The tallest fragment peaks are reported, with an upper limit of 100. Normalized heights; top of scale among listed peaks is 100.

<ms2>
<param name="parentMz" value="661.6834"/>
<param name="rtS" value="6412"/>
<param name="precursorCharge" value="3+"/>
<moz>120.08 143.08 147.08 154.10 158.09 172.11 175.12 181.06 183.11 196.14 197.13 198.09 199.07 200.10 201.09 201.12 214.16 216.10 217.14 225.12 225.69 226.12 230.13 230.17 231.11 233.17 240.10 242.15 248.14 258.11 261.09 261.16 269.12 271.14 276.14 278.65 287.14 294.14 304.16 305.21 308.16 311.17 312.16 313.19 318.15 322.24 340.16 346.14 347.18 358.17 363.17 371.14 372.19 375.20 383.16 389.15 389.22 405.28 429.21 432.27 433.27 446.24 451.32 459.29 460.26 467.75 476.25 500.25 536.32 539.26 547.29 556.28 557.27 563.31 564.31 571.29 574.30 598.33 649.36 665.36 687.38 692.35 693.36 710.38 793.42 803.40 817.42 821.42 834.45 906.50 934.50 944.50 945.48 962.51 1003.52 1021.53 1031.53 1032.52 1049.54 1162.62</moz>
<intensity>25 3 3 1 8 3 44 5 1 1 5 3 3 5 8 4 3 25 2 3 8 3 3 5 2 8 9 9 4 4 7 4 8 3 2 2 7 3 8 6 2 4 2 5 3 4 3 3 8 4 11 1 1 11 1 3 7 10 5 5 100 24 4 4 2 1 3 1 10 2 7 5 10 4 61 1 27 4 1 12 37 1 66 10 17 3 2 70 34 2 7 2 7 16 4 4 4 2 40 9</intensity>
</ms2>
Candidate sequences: {"[TMTpro]-QMEQISQFLQAAER": 0.99}
Mods: a TMTpro tag on the N-terminus | Calculated monoisotopic mass: 1982.0216 Da | Error: +3.4 ppm | Cleavages seen: 13 of 13 | Protein match: Transgelin-2 (Tagln2, Q5XFX0) | Location: 89-102 | Taxon: Rattus norvegicus | Observed mass: 1982.028 Da | Stretches of unproven order: none
Annotated peaks: [(120.08, "immonium F"), (143.08, "int. AA"), (158.09, "y1-NH3"), (172.11, "int. QA-CO"), (175.12, "y1"), (183.11, "int. IS-H2O"), (198.09, "int. SQ-H2O"), (200.10, "int. QA"), (201.09, "int. AE"), (201.12, "int. IS"), (214.16, "int. QI-CO"), (216.10, "int. SQ"), (233.17, "int. FL-CO"), (240.10, "int. EQ-H2O"), (242.15, "int. QI"), (248.14, "int. QF-CO"), (258.11, "int. EQ"), (261.09, "int. ME"), (261.16, "int. FL"), (271.14, "int. QAA"), (276.14, "int. QF"), (278.65, "y5-H2O²⁺"), (287.14, "y2-NH3"), (304.16, "y2"), (305.21, "cleaved tag"), (313.19, "int. LQA"), (358.17, "y3-NH3"), (363.17, "int. SQF"), (371.14, "int. MEQ-H2O"), (375.20, "y3"), (389.15, "int. MEQ"), (389.22, "int. QFL"), (405.28, "a1"), (429.21, "y4-NH3"), (433.27, "b1"), (446.24, "y4"), (460.26, "int. FLQA"), (476.25, "int. ISQF"), (536.32, "a2"), (547.29, "b2-NH3"), (556.28, "y5-H2O"), (557.27, "y5-NH3"), (564.31, "b2"), (574.30, "y5"), (665.36, "a3"), (687.38, "y6"), (693.36, "b3"), (793.42, "a4"), (803.40, "b4-H2O"), (817.42, "y7-NH3"), (821.42, "b4"), (834.45, "y7"), (906.50, "a5"), (934.50, "b5"), (944.50, "y8-H2O"), (945.48, "y8-NH3"), (962.51, "y8"), (1003.52, "b6-H2O"), (1021.53, "b6"), (1031.53, "y9-H2O"), (1032.52, "y9-NH3"), (1049.54, "y9"), (1162.62, "y10")]

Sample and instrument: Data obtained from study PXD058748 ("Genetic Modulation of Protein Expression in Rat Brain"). Species: Rattus norvegicus. The digest was prepared with trypsin. Which instrument and fragmentation? Orbitrap Fusion and HCD.